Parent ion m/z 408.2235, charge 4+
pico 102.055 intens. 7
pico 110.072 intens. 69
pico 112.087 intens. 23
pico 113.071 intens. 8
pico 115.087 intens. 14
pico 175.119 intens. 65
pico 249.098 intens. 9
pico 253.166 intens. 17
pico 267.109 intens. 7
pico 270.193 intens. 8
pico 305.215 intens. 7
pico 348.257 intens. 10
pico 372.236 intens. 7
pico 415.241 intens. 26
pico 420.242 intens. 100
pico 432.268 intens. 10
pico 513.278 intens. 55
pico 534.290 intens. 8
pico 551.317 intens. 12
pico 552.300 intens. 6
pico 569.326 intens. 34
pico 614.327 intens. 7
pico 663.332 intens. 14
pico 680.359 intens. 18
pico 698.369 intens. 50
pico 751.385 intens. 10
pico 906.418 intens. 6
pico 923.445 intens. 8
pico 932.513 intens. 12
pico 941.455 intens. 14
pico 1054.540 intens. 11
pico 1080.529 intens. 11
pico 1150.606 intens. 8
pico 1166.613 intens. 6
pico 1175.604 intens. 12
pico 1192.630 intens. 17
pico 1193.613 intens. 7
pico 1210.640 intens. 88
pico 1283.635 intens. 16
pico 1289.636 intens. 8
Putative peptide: [+304.2071]-DLRQDEHTRR
Reliability: firm, 99%
Modifications: a TMTpro tag on the N-terminus
Formula: C60[13C]7H113N23[15N]2O22
Calculated mass: 1628.8668 Da
Precursor mass error: -1.1 ppm
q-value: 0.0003
From protein: Rho-related GTP-binding protein RhoC (RHOC, P08134)
Species: Homo sapiens
Precursor neutral mass: 1628.865 Da
Peak assignments: 175.119: y1 | 432.268: y3 | 569.326: y4 | 698.369: y5 | 941.455: y7 | 1210.640: y9 | 420.242: b1 | 932.513: b5 | 415.241: y3-NH3 | 551.317: y4-H2O | 552.300: y4-NH3 | 680.359: y5-H2O | 923.445: y7-H2O | 1080.529: y8-NH3 | 1192.630: y9-H2O | 1193.613: y9-NH3 | 249.098: internal EH-H2O | 267.109: internal EH | 270.193: internal LR | 513.278: internal LRQD | 102.055: imm(E) | 110.072: imm(H) | 112.087: imm(R-NH3) | 305.215: intact tag

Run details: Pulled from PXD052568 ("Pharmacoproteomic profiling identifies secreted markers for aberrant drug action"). The analysed material came from Homo sapiens. The sample: strain: HepaRG. Peptides were produced with trypsin as the protease.